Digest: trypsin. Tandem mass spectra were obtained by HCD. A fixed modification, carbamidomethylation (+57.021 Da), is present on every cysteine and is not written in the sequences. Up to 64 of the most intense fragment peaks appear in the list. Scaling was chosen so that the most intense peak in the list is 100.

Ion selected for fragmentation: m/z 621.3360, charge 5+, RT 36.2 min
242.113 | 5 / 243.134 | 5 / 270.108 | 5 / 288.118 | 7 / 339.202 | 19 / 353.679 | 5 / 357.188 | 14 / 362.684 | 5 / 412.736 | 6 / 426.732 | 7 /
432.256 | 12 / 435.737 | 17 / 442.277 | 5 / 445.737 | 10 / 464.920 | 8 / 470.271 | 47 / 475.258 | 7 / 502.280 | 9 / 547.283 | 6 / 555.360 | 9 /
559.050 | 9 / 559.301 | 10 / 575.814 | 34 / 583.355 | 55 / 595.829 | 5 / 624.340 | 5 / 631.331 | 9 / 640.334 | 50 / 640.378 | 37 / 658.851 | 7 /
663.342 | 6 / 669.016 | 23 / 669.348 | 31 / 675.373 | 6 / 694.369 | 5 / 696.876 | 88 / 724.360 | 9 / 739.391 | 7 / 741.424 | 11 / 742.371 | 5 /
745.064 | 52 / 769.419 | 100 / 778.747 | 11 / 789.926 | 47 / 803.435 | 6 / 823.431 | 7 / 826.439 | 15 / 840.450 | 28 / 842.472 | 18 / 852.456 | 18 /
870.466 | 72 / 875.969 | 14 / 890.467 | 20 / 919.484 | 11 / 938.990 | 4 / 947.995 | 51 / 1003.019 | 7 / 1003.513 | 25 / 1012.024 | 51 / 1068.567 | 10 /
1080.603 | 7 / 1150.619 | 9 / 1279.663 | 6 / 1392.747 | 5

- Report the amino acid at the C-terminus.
  Arginine, written R.

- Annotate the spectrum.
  {"EL internal": 243.134, "GET-H2O internal": 270.108, "GET internal": 288.118, "PIQ internal": 339.202, "b3": 357.188, "b8-H2O++": 426.732, "y3": 432.256, "b8++": 435.737, "a4": 442.277, "y7++": 445.737, "y11+++": 464.920, "b4": 470.271, "b9-H2O++": 475.258, "y8++": 502.280, "y4": 547.283, "a5": 555.360, "y9++": 575.814, "b5": 583.355, "b11-H2O++": 595.829, "b12-H2O++": 624.340, "y10-H2O++": 631.331, "y10++": 640.334, "b6": 640.378, "y5": 675.373, "y11++": 696.876, "a7": 741.424, "y20+++": 745.064, "b7": 769.419, "y21+++": 778.747, "y13++": 789.926, "y6": 803.435, "y14++": 840.450, "a8": 842.472, "b8-H2O": 852.456, "b8": 870.466, "y15++": 875.969, "y7": 890.467, "y16++": 919.484, "y17-H2O++": 938.990, "y17++": 947.995, "y18-H2O++": 1003.019, "y18-NH3++": 1003.513, "y18++": 1012.024, "y19++": 1068.567, "b10": 1080.603, "y9": 1150.619, "y10": 1279.663, "y11": 1392.747}

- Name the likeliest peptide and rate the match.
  {"RAELLGETPIQGSATSVLEFLSQKDKER": 0.99}